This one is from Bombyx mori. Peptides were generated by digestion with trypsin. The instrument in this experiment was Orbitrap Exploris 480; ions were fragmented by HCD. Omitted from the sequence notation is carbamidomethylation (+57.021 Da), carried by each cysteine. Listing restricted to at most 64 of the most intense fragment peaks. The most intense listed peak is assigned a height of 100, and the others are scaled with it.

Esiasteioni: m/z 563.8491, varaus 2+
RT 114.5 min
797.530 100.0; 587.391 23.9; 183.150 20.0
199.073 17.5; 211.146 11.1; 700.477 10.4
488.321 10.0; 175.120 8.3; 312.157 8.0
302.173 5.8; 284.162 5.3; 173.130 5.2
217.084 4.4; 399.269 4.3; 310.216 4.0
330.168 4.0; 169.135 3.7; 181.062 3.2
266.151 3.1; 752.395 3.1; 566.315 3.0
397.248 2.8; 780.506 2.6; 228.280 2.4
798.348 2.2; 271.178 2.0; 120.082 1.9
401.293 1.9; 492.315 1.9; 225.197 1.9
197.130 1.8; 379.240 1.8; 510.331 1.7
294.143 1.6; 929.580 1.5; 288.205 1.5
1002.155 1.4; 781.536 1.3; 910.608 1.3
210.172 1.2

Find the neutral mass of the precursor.
1125.684 Da, found by subtracting 1.00728 from the m/z and multiplying the difference by 2.

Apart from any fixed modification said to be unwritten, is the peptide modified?
Modified: yes (acetylation on the N-terminus).

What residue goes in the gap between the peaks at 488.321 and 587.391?
Spacing 99.070 -> valine (V), residue mass 99.068.

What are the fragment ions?
175.120  y1
183.150  int(LP-CO)
199.073  b2-H2O
211.146  int(LP)
217.084  b2
271.178  y2-NH3
288.205  y2
302.173  a3
310.216  int(PIV)
312.157  b3-H2O
330.168  b3
397.248  int(PIVS)
399.269  y7 2+
401.293  y3
488.321  y4
510.331  int(PIVSI)
587.391  y5
700.477  y6
780.506  y7-NH3
797.530  y7
910.608  y8

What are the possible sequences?
[+42.0106]-SSLPIVSIIR [99%]